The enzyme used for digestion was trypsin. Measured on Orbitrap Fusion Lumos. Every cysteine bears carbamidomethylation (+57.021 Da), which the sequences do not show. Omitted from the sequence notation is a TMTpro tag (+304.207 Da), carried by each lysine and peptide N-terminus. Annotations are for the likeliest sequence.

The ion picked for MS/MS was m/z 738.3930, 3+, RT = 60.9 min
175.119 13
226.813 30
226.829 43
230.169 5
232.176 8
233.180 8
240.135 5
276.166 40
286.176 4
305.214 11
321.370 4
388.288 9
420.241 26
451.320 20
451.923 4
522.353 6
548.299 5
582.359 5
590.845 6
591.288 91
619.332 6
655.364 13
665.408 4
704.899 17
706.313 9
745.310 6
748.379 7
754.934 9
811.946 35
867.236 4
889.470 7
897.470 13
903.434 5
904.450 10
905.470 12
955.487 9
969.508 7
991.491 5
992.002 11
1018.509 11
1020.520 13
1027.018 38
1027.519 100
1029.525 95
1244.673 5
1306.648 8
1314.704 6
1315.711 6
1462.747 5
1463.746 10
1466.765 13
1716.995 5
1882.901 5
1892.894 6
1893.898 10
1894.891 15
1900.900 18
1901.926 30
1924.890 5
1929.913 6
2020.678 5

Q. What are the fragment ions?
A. y1 (175.119), y2 (276.166), y4 (591.288), y5 (706.313), y7 (904.450), y12^2 (897.470), b1 (420.241), b2 (548.299), b3 (619.332), b4 (748.379), b5^2 (590.845), b6^2 (655.364), b7^2 (704.899), b9^2 (811.946), b11^2 (969.508), tag ion (305.214)

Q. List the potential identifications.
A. DQAEKEVVDWETR
Est. probability: 0.99

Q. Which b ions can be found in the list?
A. b1, b2, b3, b4, b5, b6, b7, b9 and b11.

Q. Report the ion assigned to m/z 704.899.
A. At m/z 704.899: b7^2, corresponding to the first 7 residues (DQAEKEV), charge 2+.

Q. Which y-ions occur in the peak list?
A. y1, y2, y4, y5, y7 and y12.

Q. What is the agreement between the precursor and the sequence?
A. Expected m/z 738.3946; deviation -2.2 ppm.